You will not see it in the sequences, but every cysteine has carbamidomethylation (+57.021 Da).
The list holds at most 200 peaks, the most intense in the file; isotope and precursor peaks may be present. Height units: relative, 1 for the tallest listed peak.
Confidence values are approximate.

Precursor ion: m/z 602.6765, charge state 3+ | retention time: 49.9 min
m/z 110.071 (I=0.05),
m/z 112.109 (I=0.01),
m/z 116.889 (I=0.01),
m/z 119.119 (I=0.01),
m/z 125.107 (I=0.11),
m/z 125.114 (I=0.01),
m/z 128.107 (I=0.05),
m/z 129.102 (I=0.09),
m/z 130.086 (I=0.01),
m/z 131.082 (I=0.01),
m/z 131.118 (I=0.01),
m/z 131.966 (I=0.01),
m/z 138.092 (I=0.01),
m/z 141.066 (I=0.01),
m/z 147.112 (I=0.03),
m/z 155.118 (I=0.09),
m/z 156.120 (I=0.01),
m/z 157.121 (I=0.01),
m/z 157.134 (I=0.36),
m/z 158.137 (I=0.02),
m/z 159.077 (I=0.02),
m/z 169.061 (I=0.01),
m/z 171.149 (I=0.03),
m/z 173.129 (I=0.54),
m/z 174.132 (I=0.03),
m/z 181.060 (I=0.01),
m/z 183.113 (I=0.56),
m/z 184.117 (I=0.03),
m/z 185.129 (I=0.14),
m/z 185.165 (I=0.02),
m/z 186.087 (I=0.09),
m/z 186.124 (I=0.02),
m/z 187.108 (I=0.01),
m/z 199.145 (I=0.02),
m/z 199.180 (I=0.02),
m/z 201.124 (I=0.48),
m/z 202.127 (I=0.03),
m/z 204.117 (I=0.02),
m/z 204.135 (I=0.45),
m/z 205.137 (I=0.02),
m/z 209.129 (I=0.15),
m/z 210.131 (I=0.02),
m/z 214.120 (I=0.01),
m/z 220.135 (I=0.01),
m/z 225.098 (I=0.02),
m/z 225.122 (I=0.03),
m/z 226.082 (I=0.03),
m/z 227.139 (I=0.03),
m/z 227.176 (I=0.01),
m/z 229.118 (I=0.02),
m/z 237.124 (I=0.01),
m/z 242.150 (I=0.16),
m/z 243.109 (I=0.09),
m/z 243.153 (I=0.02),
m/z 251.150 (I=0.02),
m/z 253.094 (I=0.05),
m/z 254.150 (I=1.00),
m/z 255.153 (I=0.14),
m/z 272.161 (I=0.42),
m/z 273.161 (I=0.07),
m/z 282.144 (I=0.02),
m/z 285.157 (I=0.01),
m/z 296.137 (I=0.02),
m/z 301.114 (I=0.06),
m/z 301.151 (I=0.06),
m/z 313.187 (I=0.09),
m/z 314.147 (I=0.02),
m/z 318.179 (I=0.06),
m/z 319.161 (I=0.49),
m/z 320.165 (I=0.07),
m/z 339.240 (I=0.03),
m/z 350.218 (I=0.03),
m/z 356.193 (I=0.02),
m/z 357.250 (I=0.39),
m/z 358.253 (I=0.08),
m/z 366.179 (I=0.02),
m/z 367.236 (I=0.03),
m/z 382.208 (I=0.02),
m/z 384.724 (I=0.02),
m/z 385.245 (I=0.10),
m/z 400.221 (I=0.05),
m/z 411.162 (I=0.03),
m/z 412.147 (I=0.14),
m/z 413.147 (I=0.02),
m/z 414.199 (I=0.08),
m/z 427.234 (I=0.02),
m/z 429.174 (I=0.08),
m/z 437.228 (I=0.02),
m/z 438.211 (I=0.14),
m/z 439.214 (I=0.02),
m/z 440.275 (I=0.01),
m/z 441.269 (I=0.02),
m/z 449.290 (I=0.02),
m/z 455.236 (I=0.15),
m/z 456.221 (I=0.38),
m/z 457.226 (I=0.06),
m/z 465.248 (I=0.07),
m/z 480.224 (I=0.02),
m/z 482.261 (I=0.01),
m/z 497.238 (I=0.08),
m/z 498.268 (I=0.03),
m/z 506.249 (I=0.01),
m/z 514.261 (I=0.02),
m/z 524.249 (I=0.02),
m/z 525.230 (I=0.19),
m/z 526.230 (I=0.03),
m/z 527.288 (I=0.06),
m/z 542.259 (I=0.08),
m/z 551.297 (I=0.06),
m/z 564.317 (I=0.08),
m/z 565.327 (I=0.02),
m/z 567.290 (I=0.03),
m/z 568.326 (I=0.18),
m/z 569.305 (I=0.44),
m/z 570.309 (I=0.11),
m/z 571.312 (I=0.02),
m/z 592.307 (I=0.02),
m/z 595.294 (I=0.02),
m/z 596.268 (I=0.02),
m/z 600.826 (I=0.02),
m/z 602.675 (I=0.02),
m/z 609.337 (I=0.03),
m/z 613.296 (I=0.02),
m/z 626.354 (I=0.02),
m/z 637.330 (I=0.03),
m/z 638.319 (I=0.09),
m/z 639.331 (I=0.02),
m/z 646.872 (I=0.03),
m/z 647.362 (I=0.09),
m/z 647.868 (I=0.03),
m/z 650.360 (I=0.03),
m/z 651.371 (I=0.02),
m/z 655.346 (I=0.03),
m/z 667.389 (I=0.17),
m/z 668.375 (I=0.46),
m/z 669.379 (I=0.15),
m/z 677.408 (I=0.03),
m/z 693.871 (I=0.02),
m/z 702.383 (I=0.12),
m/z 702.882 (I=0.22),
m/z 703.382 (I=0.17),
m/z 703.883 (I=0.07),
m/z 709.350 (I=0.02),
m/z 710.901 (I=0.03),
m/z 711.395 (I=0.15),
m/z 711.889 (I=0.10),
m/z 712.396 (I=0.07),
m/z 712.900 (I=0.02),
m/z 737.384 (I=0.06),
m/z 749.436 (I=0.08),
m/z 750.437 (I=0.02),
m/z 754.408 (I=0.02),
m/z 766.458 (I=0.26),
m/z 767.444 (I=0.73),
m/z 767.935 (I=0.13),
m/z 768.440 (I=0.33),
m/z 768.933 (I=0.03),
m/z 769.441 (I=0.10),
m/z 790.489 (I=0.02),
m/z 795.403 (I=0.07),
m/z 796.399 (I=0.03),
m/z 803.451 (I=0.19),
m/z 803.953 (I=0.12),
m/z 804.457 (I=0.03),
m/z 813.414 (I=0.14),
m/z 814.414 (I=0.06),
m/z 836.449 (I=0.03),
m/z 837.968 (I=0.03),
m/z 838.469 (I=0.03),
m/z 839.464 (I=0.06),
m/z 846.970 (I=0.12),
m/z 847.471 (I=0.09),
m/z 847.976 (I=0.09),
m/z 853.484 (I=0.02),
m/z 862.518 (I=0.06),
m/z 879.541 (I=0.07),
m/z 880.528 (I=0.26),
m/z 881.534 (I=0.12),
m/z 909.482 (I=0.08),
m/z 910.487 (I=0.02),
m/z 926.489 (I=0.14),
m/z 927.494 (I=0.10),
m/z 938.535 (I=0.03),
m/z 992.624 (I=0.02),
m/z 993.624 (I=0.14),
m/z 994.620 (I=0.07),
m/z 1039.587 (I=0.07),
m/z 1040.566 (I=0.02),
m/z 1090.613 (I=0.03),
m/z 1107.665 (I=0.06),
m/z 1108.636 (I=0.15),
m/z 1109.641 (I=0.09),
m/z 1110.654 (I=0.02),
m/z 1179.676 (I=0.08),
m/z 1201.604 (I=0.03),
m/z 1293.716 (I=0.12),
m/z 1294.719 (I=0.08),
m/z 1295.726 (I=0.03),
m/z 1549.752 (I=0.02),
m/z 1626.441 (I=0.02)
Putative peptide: LSAIQNADLIVVLHN[+0.9840]GK
Match confidence: 99%
Elemental formula: C80H136N22O25
Calculated mass: 1805.0047 Da
Error: +1.6 ppm
Matched intensity: 73%
Bond coverage: 16 of 16
Protein: ATP-binding cassette sub-family B member 5 (ABCB5, Q2M3G0)
Residues: 1214-1230
Taxon: Homo sapiens
Peak annotations: b3-H2O+ (254.150); y7+ (767.444); b2-H2O+ (183.113); a2+ (173.129); y3+ (319.161); b2+ (201.124); y6+ (668.375); y2+ (204.135); y5+ (569.305); b3+ (272.161); a4+ (357.250); y4+ (456.221); int. AI-CO (157.134); y8+ (880.528); y13-NH3++ (702.882); y15++ (803.451); y13-NH3++ isotope (703.382); int. IQ (242.150); y13++ (711.395); y6+ isotope (669.379); y10+ (1108.636); y4-H2O+ (438.211); int. AI (185.129); b9+ (926.489); b8+ (813.414); b3-H2O+ isotope (255.153); y14++ (767.935); y15++ isotope (803.953); y8+ isotope (881.534); y16++ (846.970); y13-H2O++ (702.383); y12+ (1293.716); y5+ isotope (570.309); b9+ isotope (927.494); b4+ (385.245); y12++ (647.362); int. AIQ (313.187); y16++ isotope (847.471); int. NA (186.087); y10+ isotope (1109.641); int. QN (243.109); y16++ 2nd isotope (847.976); y1-H2O+ (129.102); y12+ isotope (1294.719); y11+ (1179.676); a4+ isotope (358.253); int. QNAD (429.174); int. NADL (414.199); b10+ (1039.587); y3+ isotope (320.165); b8-H2O+ (795.403); y13-NH3++ 2nd isotope (703.883); b3+ isotope (273.161); int. VLHN[+0.9840] (465.248); int. NAD (301.114); y4+ isotope (457.226); y3-H2O+ (301.151); b8+ isotope (814.414); int. SAIQ (400.221); Imm-H (110.071); int. HN[+0.9840] (253.094); int. VLH (350.218); y1+ (147.112); y15++ 2nd isotope (804.457); a2+ isotope (174.132); b4-H2O+ (367.236); int. VV-CO (171.149); y16-H2O++ (837.968); y16-H2O++ isotope (838.469); b6-H2O+ (609.337); y12+ 2nd isotope (1295.726); y12++ isotope (647.868); b2+ isotope (202.127); b2-H2O+ isotope (184.117); int. HN[+0.9840]-CO (225.098); int. QNA (314.147); int. AIQN (427.234); int. LH (251.150); y2-H2O+ (186.124); y4-H2O+ isotope (439.214); int. VV (199.145); y10+ 2nd isotope (1110.654); int. VVLH (449.290); int. AI-CO isotope (158.137); y2+ isotope (205.137); y5+ 2nd isotope (571.312); int. IQ isotope (243.153); int. SA (159.077); int. LI-CO (199.180); int. LHN[+0.9840] (366.179); parent+++ (602.675); int. IQN (356.193); int. DLIV (441.269); int. DL (229.118); y1-NH3+ (130.086); int. LI (227.176); int. SA-H2O (141.066); y2-NH3+ (187.108); int. SA-CO (131.082); y5++ (285.157)

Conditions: The sample analysed here came from Homo sapiens. The sample was digested using trypsin. The method of fragmentation was HCD.